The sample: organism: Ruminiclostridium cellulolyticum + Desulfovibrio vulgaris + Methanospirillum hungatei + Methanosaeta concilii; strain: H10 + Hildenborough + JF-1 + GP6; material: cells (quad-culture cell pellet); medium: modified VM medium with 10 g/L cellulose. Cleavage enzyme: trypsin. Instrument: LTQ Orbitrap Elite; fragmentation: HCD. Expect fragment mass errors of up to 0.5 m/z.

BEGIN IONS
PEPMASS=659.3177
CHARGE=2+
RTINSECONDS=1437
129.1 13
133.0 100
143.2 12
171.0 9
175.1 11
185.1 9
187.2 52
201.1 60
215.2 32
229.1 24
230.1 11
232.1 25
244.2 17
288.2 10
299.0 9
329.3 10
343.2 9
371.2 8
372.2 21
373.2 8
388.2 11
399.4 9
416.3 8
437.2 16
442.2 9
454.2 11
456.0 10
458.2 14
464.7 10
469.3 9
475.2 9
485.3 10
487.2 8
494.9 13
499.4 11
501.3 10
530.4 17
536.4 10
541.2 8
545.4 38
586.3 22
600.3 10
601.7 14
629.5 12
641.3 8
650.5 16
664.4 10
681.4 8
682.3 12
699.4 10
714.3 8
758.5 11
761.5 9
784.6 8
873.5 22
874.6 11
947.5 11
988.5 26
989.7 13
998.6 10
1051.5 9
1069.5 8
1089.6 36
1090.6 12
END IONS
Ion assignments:
| m/z | ion |
|---|---|
| 133.0 | y1+ |
| 232.1 | y2+ |
| 215.2 | b2+ |
| 329.3 | b3+ |
| 458.2 | b4+ |
| 586.3 | b5+ |
| 699.4 | b6+ |
| 372.2 | y4-H2O+ |
| 487.2 | y5-H2O+ |
| 714.3 | y7-H2O+ |
| 681.4 | b6-H2O+ |
| 682.3 | b6-NH3+ |
| 1069.5 | b10-NH3+ |
| 187.2 | a2+ |
| 650.5 | precursor-H2O++ |
Sequence: TINEQLNDSAVN
Reliability: very high
Molecular formula: C53H88N16O23 | Error: +0.0 ppm | Matched intensity: 34% | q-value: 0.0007 | Protein: Uncharacterized protein (Ccel_0835, B8I8H9) | Residues: 83-94 | Protein's organism: Ruminiclostridium cellulolyticum | Order taken from the database: T1-I2, N7-A10